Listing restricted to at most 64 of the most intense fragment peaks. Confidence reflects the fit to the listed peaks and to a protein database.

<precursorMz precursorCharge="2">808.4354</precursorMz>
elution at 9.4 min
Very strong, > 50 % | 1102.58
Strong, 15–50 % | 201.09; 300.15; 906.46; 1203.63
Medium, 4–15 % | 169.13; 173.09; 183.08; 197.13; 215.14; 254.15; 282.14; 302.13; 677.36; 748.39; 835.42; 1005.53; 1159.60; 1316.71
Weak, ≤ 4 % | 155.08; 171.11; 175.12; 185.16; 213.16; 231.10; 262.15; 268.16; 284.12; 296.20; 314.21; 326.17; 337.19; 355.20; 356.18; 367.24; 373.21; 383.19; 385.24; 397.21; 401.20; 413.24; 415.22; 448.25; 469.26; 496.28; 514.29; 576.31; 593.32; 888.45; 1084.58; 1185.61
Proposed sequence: EAVITPVASATQSVSR
Match probability: 0.99
Modified residues: none
Chemical formula: C68H118N20O25
Calculated mass: 1614.8577 Da
Error: -0.9 ppm
Matched intensity: 88%
Cleavages seen: 13 of 15
Precursor neutral mass: 1614.856 Da
Stretches of unproven order: E1-A2, S13-V14
Identified fragments:
ion	m/z
int(PV-CO)	169.13
int(AV)	171.11
a2+	173.09
y1+	175.12
b2-H2O+	183.08
int(VI-CO)	185.16
int(PV)	197.13
b2+	201.09
int(VI)	213.16
int(IT)	215.14
y2+	262.15
int(PVA)	268.16
b3-H2O+	282.14
int(VIT-H2O)	296.20
b3+	300.15
int(VIT)	314.21
int(PVAS)	355.20
a4+	385.24
b4+	413.24
y4+	448.25
b5-H2O+	496.28
b5+	514.29
y5+	576.31
y6+	677.36
y7+	748.39
y8+	835.42
y9-H2O+	888.45
y9+	906.46
y10+	1005.53
y11-H2O+	1084.58
y11+	1102.58
y12-H2O+	1185.61
y12+	1203.63
y13+	1316.71

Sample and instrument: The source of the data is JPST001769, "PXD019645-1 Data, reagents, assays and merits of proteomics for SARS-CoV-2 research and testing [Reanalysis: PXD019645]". Protein digestion was performed with trypsin. MS/MS acquired on Orbitrap Fusion Lumos.